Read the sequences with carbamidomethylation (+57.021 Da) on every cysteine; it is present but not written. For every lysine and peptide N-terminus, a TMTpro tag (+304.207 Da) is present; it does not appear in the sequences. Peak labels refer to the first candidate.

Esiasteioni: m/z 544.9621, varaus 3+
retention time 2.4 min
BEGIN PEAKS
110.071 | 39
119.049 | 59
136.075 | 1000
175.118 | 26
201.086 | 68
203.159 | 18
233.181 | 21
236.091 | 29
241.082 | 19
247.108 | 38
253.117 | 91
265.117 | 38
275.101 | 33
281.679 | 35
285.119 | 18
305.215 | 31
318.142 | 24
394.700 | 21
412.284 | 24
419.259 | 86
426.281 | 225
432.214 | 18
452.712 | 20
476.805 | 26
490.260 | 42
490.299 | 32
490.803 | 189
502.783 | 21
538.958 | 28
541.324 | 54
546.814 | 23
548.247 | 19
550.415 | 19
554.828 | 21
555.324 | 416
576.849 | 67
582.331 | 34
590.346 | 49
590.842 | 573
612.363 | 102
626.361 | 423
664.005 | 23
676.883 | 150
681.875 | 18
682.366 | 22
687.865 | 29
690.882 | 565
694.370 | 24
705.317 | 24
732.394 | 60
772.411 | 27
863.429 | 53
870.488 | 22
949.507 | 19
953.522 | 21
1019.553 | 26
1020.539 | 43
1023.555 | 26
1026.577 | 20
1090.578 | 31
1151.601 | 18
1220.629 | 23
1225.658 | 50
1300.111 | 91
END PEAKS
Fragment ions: [(253.117, "y2 +YA"), (419.259, "b1 +N"), (426.281, "b2^2 +K"), (490.803, "b3^2 +E"), (555.324, "b4^2 +E"), (590.842, "b5^2 +A"), (626.361, "b6^2 +A"), (690.882, "b7^2 +E"), (772.411, "b8^2 +Y"), (546.814, "b4-NH3^2"), (582.331, "b5-NH3^2"), (681.875, "b7-H2O^2"), (682.366, "b7-NH3^2"), (538.958, "prec-H2O^3"), (201.086, "EA internal"), (136.075, "immonium Y"), (305.215, "intact tag")]
Candidates, best first:
1) NKEEAAEYA (99%)
Mods: only the fixed ones | Chemical formula: C59[13C]14H115N13[15N]4O24 | Calculated mass: 1631.8652 Da | Error: -0.4 ppm | Intensity explained: 69% | Bond coverage: 8 of 8 | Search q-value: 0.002 | Neutral mass: 1631.864 Da | Peptide ends: one end was not made by the enzyme

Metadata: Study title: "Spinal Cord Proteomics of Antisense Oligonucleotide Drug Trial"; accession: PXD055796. Sample organism: Homo sapiens. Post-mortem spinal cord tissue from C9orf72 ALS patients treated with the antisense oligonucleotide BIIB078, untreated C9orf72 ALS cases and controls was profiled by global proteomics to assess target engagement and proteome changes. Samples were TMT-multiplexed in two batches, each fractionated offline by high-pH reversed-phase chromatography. The sample: run type: fraction series; material: spinal cord tissue; extract: high-pH reversed-phase peptide fraction; fraction: 54. The digestion used trypsin. For these measurements the instrument was Orbitrap Astral and fragmentation was done by HCD.